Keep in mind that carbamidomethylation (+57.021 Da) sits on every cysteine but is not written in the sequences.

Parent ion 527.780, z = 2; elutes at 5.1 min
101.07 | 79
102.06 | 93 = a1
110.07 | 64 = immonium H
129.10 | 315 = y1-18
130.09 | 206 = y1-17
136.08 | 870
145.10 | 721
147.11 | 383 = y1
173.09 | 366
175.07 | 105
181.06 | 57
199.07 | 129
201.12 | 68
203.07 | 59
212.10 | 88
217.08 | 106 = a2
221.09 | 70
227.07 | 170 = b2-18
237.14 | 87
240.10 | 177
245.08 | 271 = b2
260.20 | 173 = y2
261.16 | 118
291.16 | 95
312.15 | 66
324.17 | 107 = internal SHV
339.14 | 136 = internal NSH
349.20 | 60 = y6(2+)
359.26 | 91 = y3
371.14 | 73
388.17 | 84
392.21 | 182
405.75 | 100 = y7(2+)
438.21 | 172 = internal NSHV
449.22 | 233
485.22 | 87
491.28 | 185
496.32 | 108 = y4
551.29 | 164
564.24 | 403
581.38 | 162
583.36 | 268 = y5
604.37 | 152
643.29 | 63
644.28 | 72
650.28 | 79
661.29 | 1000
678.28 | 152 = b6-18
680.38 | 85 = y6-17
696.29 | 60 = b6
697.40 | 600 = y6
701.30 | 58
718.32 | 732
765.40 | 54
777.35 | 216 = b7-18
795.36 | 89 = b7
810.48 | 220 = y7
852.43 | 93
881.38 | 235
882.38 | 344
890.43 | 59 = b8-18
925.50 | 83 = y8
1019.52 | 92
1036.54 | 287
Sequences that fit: {"EDINSHVIK": 0.99}
Modified residues: none; Explained intensity: 35%; Backbone bonds with an ion: 8 of 8; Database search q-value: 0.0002; Stretches of unproven order: none

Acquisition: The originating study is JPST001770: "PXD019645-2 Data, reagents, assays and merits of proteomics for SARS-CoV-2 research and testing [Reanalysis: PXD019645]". The peptides result from digestion with trypsin. For these measurements the instrument was Orbitrap Fusion Lumos.